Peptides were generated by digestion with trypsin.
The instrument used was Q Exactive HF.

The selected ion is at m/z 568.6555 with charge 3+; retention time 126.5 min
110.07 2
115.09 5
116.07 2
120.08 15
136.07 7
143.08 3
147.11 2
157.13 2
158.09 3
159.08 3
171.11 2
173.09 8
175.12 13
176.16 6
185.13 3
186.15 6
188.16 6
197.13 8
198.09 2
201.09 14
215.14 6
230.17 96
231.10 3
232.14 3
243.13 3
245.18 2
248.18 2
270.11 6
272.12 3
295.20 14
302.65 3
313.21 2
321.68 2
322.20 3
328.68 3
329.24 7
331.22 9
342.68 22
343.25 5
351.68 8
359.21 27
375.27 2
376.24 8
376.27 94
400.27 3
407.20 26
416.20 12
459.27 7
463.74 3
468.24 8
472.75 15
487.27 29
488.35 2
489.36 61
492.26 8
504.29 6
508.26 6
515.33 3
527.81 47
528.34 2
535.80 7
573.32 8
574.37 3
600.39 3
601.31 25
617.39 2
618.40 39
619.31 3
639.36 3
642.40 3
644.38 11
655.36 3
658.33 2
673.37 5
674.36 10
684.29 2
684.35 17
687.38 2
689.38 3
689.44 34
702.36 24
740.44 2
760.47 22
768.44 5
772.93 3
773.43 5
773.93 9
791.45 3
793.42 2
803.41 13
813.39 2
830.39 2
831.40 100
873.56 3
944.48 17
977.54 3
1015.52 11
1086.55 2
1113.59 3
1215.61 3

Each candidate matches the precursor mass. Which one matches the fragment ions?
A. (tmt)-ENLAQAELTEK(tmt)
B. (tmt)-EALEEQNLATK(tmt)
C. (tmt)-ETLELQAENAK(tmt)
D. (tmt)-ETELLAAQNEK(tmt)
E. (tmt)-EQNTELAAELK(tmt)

E ((tmt)-EQNTELAAELK(tmt)).

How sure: 99%
Labelled peaks:
internal-AA-CO 115.09
internal-AA 143.08
internal-LA-CO 157.13
internal-AE-CO 173.09
internal-LA 185.13
internal-AE 201.09
internal-EL-CO 215.14
intact tag 230.17
internal-TE 231.10
internal-EL 243.13
y2++ 245.18
internal-AAE 272.12
a1+ 331.22
b1+ 359.21
y1+ 376.27
a2+ 459.27
b2+ 487.27
y2+ 489.36
a3+ 573.32
y3-H2O+ 600.39
b3+ 601.31
y3+ 618.40
a4+ 674.36
b4-H2O+ 684.35
y4+ 689.44
b4+ 702.36
y5+ 760.47
a5+ 803.41
b5-H2O+ 813.39
b5+ 831.40
y6+ 873.56
b6+ 944.48
b7+ 1015.52
b8+ 1086.55